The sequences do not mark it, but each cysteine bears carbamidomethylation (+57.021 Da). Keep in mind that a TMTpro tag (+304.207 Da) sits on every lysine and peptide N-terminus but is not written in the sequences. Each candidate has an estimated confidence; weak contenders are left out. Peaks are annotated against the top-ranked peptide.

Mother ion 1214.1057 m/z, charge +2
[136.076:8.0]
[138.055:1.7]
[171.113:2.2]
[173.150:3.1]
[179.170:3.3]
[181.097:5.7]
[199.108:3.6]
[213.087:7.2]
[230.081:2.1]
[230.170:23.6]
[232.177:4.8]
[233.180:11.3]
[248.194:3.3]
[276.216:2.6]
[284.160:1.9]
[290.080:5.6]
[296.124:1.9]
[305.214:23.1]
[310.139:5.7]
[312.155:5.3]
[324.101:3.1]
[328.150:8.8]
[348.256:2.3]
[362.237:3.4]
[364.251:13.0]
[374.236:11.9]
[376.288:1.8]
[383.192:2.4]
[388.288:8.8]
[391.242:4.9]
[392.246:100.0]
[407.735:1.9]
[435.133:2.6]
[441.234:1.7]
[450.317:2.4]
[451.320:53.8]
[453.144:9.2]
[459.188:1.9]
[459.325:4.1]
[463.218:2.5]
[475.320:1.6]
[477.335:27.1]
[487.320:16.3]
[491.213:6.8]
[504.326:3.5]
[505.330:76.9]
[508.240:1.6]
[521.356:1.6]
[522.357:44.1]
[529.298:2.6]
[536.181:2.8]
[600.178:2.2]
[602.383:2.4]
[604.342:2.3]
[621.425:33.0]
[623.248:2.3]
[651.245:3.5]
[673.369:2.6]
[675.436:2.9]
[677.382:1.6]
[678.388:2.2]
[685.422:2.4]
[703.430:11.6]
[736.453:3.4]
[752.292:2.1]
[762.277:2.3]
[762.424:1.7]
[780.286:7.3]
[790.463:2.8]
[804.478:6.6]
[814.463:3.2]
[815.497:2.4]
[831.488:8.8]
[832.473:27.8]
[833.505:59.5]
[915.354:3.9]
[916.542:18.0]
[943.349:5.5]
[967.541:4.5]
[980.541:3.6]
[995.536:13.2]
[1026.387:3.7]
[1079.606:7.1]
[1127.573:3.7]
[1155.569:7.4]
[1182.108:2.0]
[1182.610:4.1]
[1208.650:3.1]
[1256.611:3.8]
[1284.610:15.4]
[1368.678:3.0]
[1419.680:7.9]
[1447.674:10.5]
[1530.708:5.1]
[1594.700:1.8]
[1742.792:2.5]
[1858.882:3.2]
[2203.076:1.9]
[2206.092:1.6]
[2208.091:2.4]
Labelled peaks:
m/z 136.076: imm(Y)
m/z 171.113: internal-VA
m/z 181.097: internal-PT-H2O
m/z 199.108: internal-PT
m/z 213.087: internal-PD
m/z 290.080: internal-CE
m/z 305.214: whole tag
m/z 310.139: internal-PTE-H2O
m/z 312.155: internal-PDV
m/z 324.101: internal-YC
m/z 328.150: internal-PTE
m/z 364.251: a1
m/z 383.192: internal-PDVA
m/z 392.246: b1
m/z 435.133: internal-EYC-H2O
m/z 441.234: internal-LPTE
m/z 451.320: y1
m/z 453.144: internal-EYC
m/z 459.188: internal-M(ox)PDV
m/z 477.335: a2
m/z 487.320: b2-H2O
m/z 491.213: internal-PTEY
m/z 505.330: b2
m/z 522.357: y2
m/z 600.178: internal-CEYM(ox)
m/z 602.383: b3
m/z 621.425: y3
m/z 651.245: internal-PTEYC
m/z 675.436: a4
m/z 685.422: b4-H2O
m/z 703.430: b4
m/z 736.453: y4
m/z 780.286: internal-PTEYCE
m/z 804.478: a5
m/z 814.463: b5-H2O
m/z 815.497: y5-H2O
m/z 832.473: b5
m/z 833.505: y5
m/z 916.542: y6-CH4SO
m/z 967.541: a6
m/z 980.541: y6
m/z 995.536: b6
m/z 1079.606: y7-CH4SO
m/z 1127.573: a7
m/z 1155.569: b7
m/z 1182.108: p-CH4SO^2
m/z 1182.610: p-CH4SO^2+i
m/z 1208.650: y8-CH4SO
m/z 1256.611: a8
m/z 1284.610: b8
m/z 1368.678: y9-CH4SO
m/z 1419.680: a9
m/z 1447.674: b9
m/z 1530.708: b10-CH4SO
m/z 1594.700: b10
m/z 1742.792: b12-CH4SO
m/z 1858.882: y13-CH4SO
Top hit: SLPTEYCEYM(ox)PDVAK (99%)
Modifications: oxidation on M10 | Precursor error: -1.1 ppm | Intensity explained: 81% | Cleavages seen: 14 of 14 | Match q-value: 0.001 | Protein: Density-regulated protein (DENR, O43583) | Position in protein: 38-52 | Observed mass: 2426.197 Da | Order not fixed by the main ion series: none

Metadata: The sample was taken from Homo sapiens. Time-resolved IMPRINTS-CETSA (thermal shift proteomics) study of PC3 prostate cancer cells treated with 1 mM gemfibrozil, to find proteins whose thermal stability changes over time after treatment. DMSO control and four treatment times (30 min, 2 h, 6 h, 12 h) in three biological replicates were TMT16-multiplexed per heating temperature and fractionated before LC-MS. The sample: strain: PC3; fraction: 8. Enzyme: trypsin. Acquired on Q Exactive with HCD.